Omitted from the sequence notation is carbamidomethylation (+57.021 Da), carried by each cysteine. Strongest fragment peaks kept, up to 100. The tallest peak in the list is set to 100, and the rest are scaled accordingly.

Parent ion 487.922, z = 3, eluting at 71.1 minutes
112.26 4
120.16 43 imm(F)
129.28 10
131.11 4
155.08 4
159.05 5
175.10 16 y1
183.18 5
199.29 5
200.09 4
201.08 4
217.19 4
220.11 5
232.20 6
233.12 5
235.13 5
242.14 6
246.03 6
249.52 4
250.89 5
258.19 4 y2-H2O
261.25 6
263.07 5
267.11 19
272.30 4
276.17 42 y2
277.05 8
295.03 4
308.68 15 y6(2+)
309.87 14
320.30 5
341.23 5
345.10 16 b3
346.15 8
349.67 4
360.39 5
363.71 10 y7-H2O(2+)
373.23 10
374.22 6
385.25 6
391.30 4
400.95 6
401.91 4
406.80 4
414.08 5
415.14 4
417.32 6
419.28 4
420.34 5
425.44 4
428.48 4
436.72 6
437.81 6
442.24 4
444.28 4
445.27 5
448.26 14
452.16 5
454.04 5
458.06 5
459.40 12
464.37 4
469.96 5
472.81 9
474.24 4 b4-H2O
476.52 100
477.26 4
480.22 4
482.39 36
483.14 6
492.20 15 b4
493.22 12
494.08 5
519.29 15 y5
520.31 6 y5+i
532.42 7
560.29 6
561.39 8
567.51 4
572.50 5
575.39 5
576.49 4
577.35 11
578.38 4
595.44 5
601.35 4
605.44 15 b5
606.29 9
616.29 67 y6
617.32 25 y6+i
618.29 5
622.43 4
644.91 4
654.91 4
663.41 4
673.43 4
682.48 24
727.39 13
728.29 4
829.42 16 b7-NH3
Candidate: CAIFLLQPGADTR
Probability: 0.99
Chemical formula: C64H104N18O19S; Calculated monoisotopic mass: 1460.7446 Da; Share of listed intensity explained: 33%; Measured neutral mass: 1460.744 Da; Residues the ladder does not order: C1-I3, L6-Q7, G9-D11

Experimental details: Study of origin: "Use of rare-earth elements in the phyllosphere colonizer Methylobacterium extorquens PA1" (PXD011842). Organism of origin: Methylorubrum extorquens PA1. Sample details: strain: PA1; material: bacterial cells; setting: in planta (Arabidopsis thaliana phyllosphere). Protein cleavage by trypsin. Spectra were acquired by HCD fragmentation; the instrument was Orbitrap Fusion. Fragment m/z values are accurate only to about 0.5.